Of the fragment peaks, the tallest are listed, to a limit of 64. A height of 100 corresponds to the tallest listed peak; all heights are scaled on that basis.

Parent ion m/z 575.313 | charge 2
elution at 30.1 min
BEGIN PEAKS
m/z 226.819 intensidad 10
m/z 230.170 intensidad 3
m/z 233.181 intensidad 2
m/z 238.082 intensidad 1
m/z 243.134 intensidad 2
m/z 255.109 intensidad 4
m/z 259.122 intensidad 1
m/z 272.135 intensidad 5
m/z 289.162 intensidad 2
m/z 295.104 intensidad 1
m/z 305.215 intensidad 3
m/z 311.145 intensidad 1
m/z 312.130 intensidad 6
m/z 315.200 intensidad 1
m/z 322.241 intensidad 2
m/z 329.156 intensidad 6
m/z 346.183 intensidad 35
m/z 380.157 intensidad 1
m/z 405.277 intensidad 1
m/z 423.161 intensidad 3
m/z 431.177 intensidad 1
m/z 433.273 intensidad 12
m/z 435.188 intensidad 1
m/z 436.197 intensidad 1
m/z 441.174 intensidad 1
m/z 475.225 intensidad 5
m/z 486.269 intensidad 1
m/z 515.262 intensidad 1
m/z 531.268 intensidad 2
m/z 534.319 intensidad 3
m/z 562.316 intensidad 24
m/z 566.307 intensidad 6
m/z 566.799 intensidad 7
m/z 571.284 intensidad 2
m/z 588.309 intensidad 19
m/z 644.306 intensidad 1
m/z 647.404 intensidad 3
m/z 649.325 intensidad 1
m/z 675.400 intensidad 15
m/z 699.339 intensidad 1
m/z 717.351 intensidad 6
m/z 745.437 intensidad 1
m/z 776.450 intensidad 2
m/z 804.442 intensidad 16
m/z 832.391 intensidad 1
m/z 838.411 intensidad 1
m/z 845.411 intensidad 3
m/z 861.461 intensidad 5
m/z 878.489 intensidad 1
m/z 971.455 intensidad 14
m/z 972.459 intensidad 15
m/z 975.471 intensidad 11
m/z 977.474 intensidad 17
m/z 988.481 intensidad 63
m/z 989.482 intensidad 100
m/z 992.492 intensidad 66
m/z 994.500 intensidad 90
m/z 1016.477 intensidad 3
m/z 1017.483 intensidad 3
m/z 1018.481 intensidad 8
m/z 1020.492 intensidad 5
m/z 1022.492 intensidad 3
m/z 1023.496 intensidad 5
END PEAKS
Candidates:
- (tmtpro)-QELEGNR, near certain, 99%
Mods: a TMTpro tag on the N-terminus | Formula: C41[13C]7H81N13[15N]2O17 | Calculated mass: 1148.6110 Da | Cleavages seen: 5 of 6 | Protein: Uncharacterized protein (Bd2697, Q6MJS2) | Species: Bdellovibrio bacteriovorus | Order taken from the database: N6-R7
Peaks accounted for:
BEGIN PEAKS
m/z 226.819 intensidad 10 = ?
m/z 230.170 intensidad 3 = ?
m/z 233.181 intensidad 2 = ?
m/z 238.082 intensidad 1 = ?
m/z 243.134 intensidad 2 = ?
m/z 255.109 intensidad 4 = ?
m/z 259.122 intensidad 1 = ?
m/z 272.135 intensidad 5 = y2-17
m/z 289.162 intensidad 2 = y2
m/z 295.104 intensidad 1 = ?
m/z 305.215 intensidad 3 = whole tag
m/z 311.145 intensidad 1 = ?
m/z 312.130 intensidad 6 = ?
m/z 315.200 intensidad 1 = ?
m/z 322.241 intensidad 2 = ?
m/z 329.156 intensidad 6 = y3-17
m/z 346.183 intensidad 35 = y3
m/z 380.157 intensidad 1 = ?
m/z 405.277 intensidad 1 = a1
m/z 423.161 intensidad 3 = ?
m/z 431.177 intensidad 1 = ?
m/z 433.273 intensidad 12 = b1
m/z 435.188 intensidad 1 = ?
m/z 436.197 intensidad 1 = ?
m/z 441.174 intensidad 1 = ?
m/z 475.225 intensidad 5 = y4
m/z 486.269 intensidad 1 = ?
m/z 515.262 intensidad 1 = ?
m/z 531.268 intensidad 2 = ?
m/z 534.319 intensidad 3 = a2
m/z 562.316 intensidad 24 = b2
m/z 566.307 intensidad 6 = p-18^2+
m/z 566.799 intensidad 7 = p-17^2+
m/z 571.284 intensidad 2 = y5-17
m/z 588.309 intensidad 19 = y5
m/z 644.306 intensidad 1 = ?
m/z 647.404 intensidad 3 = a3
m/z 649.325 intensidad 1 = ?
m/z 675.400 intensidad 15 = b3
m/z 699.339 intensidad 1 = y6-18
m/z 717.351 intensidad 6 = y6
m/z 745.437 intensidad 1 = ?
m/z 776.450 intensidad 2 = a4
m/z 804.442 intensidad 16 = b4
m/z 832.391 intensidad 1 = ?
m/z 838.411 intensidad 1 = ?
m/z 845.411 intensidad 3 = ?
m/z 861.461 intensidad 5 = b5
m/z 878.489 intensidad 1 = ?
m/z 971.455 intensidad 14 = ?
m/z 972.459 intensidad 15 = ?
m/z 975.471 intensidad 11 = ?
m/z 977.474 intensidad 17 = ?
m/z 988.481 intensidad 63 = ?
m/z 989.482 intensidad 100 = ?
m/z 992.492 intensidad 66 = ?
m/z 994.500 intensidad 90 = ?
m/z 1016.477 intensidad 3 = ?
m/z 1017.483 intensidad 3 = ?
m/z 1018.481 intensidad 8 = ?
m/z 1020.492 intensidad 5 = ?
m/z 1022.492 intensidad 3 = ?
m/z 1023.496 intensidad 5 = ?
END PEAKS

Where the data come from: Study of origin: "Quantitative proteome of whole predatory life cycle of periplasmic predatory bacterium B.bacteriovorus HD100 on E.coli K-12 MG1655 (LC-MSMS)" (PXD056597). This sample is of Bdellovibrio bacteriovorus HD100 origin. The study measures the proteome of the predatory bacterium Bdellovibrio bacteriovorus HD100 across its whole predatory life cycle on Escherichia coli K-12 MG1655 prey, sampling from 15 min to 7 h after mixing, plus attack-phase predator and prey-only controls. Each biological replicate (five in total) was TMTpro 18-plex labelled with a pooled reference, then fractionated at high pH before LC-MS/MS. The protein sample was treated with trypsin for digestion. Mass spectrometer used: Orbitrap Fusion Lumos.